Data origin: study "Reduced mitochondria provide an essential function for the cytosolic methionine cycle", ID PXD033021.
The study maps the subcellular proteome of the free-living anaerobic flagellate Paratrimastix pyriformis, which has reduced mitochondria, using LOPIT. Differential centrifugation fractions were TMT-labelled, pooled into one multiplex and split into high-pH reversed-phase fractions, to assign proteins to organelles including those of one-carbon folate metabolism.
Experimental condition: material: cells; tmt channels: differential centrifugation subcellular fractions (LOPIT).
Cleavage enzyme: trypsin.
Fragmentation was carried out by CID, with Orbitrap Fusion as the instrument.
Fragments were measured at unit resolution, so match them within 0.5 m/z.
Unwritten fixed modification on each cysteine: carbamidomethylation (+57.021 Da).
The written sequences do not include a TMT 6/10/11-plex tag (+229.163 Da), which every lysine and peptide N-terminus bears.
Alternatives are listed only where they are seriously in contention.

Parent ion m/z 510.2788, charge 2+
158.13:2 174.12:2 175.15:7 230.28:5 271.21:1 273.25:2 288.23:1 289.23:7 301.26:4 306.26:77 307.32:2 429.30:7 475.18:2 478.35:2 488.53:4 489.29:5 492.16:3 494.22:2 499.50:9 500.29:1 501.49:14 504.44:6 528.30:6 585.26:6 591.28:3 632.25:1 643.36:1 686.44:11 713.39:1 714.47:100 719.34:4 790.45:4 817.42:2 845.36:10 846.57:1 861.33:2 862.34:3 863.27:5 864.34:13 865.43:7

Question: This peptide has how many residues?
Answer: It contains 7 residues.

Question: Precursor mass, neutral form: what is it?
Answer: That works out to 1018.543 Da: (m/z − 1.00728) × 2.

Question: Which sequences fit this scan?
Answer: {"AQVGEMR": 0.99}

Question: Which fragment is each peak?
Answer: 158.13: y1-17 | 175.15: y1 | 289.23: y2-17 | 301.26: b1 | 306.26: y2 | 429.30: b2 | 492.16: y4 | 501.49: precursor-18^2+ | 528.30: b3 | 585.26: b4 | 591.28: y5 | 686.44: a5 | 714.47: b5 | 719.34: y6 | 845.36: b6

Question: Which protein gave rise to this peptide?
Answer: Ubiquitin hydrolase (PAPYR_2143, A0ABQ8UTZ8), residues 798 to 804.

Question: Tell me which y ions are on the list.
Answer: y1, y2, y4, y5 and y6.